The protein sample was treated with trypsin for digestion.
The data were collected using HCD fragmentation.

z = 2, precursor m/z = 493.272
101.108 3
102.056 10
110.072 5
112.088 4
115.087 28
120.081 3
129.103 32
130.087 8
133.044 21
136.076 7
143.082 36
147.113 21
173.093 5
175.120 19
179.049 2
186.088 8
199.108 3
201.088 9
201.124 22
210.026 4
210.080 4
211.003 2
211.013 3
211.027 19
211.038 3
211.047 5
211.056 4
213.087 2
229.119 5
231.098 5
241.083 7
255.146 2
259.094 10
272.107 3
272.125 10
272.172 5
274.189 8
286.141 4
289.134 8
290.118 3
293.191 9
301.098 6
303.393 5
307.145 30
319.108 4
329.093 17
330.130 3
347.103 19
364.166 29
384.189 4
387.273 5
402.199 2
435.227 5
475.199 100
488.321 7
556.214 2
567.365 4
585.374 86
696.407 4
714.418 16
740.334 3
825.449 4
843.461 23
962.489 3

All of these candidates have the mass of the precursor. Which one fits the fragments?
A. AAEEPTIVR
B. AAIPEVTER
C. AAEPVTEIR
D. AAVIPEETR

Candidate A. Matches among the b and y ions: 10 for A, 3 for B, 5 for C and 3 for D.

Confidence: 99%
Ion assignments: 175.120: y1, 274.189: y2, 387.273: y3, 488.321: y4, 585.374: y5, 293.191: y5^2, 714.418: y6, 843.461: y7, 143.082: b2, 272.125: b3, 567.365: y5-H2O, 696.407: y6-H2O, 825.449: y7-H2O, 115.087: a2, 330.130: internal AEE, 102.056: immonium E, 112.088: immonium R-NH3